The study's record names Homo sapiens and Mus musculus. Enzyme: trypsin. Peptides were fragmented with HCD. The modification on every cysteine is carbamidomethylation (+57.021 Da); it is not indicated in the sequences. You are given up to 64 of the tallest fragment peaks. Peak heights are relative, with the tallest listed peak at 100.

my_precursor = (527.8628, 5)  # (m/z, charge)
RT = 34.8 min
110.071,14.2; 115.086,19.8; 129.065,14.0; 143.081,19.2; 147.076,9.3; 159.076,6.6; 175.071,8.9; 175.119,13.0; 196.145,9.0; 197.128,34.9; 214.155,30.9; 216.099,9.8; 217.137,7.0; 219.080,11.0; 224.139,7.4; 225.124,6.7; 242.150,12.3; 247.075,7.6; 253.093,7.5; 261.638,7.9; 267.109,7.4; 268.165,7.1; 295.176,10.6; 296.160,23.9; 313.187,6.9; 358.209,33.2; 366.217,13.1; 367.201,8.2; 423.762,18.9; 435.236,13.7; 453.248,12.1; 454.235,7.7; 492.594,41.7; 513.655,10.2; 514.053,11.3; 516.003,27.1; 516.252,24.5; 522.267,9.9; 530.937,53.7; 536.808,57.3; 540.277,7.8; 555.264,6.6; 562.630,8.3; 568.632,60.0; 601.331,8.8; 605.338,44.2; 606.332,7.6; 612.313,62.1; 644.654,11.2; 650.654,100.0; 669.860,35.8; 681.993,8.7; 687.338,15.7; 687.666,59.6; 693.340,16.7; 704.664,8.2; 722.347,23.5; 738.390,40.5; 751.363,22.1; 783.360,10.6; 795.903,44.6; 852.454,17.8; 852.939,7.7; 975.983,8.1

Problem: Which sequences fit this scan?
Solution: QLAASSQDMIDHEHPESTRLTIR
Confidence: high

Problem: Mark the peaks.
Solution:
  175.12 y(1)
  423.76 y(7)(2+)
  536.81 y(9)(2+)
  358.21 y(9)(3+)
  605.34 y(10)(2+)
  669.86 y(11)(2+)
  738.39 y(12)(2+)
  492.59 y(12)(3+)
  795.90 y(13)(2+)
  530.94 y(13)(3+)
  568.63 y(14)(3+)
  612.31 y(15)(3+)
  650.65 y(16)(3+)
  693.34 y(17)(3+)
  722.35 y(18)(3+)
  751.36 y(19)(3+)
  242.15 b(2)
  313.19 b(3)
  224.14 b(2)-H2O
  225.12 b(2)-NH3
  295.18 b(3)-H2O
  296.16 b(3)-NH3
  366.22 b(4)-H2O
  367.20 b(4)-NH3
  453.25 b(5)-H2O
  540.28 b(6)-H2O
  214.16 a(2)
  115.09 int. AA-CO
  143.08 int. AA
  147.08 int. SS-CO
  159.08 int. AS
  175.07 int. SS
  216.10 int. SQ
  219.08 int. DM-CO
  247.08 int. DM
  253.09 int. DH
  267.11 int. HE
  110.07 imm(H)

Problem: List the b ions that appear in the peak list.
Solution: b2 and b3.